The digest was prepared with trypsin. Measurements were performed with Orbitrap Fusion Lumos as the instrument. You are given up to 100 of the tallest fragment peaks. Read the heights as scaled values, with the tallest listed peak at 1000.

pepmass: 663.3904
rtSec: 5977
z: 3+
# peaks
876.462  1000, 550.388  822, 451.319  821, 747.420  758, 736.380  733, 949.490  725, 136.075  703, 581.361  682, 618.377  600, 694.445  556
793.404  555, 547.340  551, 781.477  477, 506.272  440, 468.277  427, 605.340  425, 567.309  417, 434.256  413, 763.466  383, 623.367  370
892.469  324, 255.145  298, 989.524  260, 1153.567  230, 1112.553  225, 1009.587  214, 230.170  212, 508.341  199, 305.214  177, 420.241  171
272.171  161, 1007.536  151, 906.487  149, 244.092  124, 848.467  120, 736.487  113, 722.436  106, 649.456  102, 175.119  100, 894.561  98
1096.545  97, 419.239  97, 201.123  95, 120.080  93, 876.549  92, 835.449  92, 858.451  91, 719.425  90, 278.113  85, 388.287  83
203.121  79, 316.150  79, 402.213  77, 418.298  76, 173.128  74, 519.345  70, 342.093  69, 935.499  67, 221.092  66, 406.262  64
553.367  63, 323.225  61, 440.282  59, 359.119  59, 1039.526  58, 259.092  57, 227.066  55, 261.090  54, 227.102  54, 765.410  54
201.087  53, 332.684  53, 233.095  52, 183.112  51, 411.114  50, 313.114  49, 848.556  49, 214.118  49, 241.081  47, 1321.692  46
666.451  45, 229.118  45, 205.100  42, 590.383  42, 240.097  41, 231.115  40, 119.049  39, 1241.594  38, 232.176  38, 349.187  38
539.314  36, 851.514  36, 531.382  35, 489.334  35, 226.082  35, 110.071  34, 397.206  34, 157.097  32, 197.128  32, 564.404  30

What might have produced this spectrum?
(+304.21)-YIISLDQDSVVK(+304.21), 99%

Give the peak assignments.
550.388 y2+
451.319 y1+
136.075 immonium Y
581.361 b2+
694.445 b3+
781.477 b4+
468.277 b1+
763.466 b4-H2O+
1009.587 b6+
305.214 tag ion
736.487 y4+
649.456 y3+
894.561 b5+
876.549 b5-H2O+
316.150 int. SLD
553.367 a2+
440.282 a1+
359.119 int. DQD
1321.692 b9-H2O+
666.451 a3+
851.514 y5+
Probably mixed in: (+304.21)-EIAEEYGGVMVSFPR/3 at m/z 663.34, with y1+ 175.119, y2+ 272.171, y3+ 419.239, y4+ 506.272, b2+ 547.340, y5+ 605.340, b3+ 618.377, y6+ 736.380, b4+ 747.420, y7+ 835.449, b5+ 876.462, y8+ 892.469, y9+ 949.490, b6+ 1039.526, b7+ 1096.545, y10+ 1112.553, b8+ 1153.567, y11+ 1241.594